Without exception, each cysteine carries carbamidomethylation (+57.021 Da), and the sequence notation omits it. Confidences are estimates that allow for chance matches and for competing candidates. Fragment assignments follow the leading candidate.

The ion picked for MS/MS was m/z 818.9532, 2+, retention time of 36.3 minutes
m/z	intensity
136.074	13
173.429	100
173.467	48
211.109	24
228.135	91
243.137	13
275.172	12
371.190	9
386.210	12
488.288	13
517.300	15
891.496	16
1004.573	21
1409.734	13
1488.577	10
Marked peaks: 275.172 (y_2); 517.300 (y_4); 891.496 (y_7); 1004.573 (y_8); 228.135 (b_2); 211.109 (b_2-NH3); 243.137 (internal-IE); 488.288 (internal-INFL); 136.074 (imm. Y)
Best match: VQIEYINFLLEQK
Confidence: 90%
Molecular formula: C77H121N17O22; Monoisotopic mass: 1635.8872 Da; Precursor mass error: +2.8 ppm; Intensity explained: 53%; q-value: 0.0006; Species: Fusobacterium nucleatum; Precursor neutral mass: 1635.892 Da

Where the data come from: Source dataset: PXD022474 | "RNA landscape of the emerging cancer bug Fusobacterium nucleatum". Species of origin: Fusobacterium nucleatum subsp. nucleatum ATCC 23726. Enzyme: trypsin. Instrument: Orbitrap Fusion; fragmentation: HCD.